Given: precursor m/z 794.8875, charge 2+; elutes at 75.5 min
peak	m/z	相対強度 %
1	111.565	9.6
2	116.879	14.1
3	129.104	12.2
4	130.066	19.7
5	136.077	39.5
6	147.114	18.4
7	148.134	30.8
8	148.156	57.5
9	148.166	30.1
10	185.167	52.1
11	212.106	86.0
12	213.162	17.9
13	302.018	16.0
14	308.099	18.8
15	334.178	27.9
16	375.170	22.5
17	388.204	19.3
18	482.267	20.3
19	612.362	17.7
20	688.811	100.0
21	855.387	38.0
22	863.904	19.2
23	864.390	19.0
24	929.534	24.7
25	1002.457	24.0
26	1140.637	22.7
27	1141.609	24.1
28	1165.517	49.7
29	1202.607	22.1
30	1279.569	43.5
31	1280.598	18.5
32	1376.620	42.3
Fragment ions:
147.114 → y1+
482.267 → y4+
855.387 → y7+
1002.457 → y8+
1165.517 → y9+
1279.569 → y10+
1376.620 → y11+
688.811 → y11++
213.162 → b2+
129.104 → y1-H2O+
185.167 → a2+
212.106 → internal PN
375.170 → internal PNY
136.077 → immonium Y
Hits:
* VIPNYFDEEFTSK (0.99)
Modified residues: none | Precursor error: +9.3 ppm | Backbone bonds with an ion: 7 of 12 | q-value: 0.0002 | Residues whose order the peaks leave open: V1-I2, D7-E9, F10-S12

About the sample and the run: The enzyme used for digestion was trypsin. Mass spectrometer Orbitrap Fusion, fragmentation HCD.